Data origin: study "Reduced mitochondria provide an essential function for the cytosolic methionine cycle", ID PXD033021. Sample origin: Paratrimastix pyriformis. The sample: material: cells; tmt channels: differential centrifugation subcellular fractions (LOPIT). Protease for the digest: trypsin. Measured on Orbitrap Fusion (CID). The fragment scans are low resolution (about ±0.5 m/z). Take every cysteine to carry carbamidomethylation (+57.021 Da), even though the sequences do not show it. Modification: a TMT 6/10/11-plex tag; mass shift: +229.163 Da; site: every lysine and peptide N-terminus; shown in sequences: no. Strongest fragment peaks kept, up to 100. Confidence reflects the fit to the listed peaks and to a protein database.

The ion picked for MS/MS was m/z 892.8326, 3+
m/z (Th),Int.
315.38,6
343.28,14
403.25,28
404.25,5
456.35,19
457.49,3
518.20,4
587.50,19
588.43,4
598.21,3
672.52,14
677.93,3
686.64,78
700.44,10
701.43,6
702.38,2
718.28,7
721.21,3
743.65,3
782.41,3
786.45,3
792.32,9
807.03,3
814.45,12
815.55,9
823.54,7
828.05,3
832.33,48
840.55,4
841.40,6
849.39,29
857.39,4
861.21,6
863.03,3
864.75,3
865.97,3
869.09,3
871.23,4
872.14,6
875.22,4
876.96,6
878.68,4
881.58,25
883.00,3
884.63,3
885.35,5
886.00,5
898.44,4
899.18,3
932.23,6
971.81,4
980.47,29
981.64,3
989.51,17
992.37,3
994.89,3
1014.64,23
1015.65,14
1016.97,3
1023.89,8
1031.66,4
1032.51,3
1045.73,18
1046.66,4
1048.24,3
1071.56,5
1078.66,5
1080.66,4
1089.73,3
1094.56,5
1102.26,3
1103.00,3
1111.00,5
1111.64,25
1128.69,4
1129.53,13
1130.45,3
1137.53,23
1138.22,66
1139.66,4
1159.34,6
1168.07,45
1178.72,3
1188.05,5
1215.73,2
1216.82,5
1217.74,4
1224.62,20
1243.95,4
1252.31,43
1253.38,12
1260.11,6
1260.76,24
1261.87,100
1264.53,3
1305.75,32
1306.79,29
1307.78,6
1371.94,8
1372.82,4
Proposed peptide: LLMLNAEKPNNVYSLDVER, probability 99%
Mods: only the fixed ones; Molecular formula: C113[13C]8H200N28[15N]2O35S; Cleavages seen: 13 of 18; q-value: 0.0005; Taxon: Paratrimastix pyriformis
Matched peaks: 315.38 a1, 343.28 b1, 403.25 y3, 404.25 y3 M+1, 456.35 b2, 457.49 b2 M+1, 518.20 y4, 587.50 b3, 588.43 b3 M+1, 672.52 a4, 686.64 b8++, 700.44 b4 or y6-H2O, 792.32 b10++, 814.45 b5, 832.33 y12++, 849.39 b11++, 881.58 y7, 980.47 y8, 981.64 y8 M+1, 989.51 y15++, 1014.64 b7, 1015.65 b7 M+1, 1023.89 b14++, 1045.73 y16++, 1094.56 y9, 1137.53 b16++, 1168.07 y18++, 1305.75 y11, 1306.79 y11 M+1, 1371.94 b8, 1372.82 b8 M+1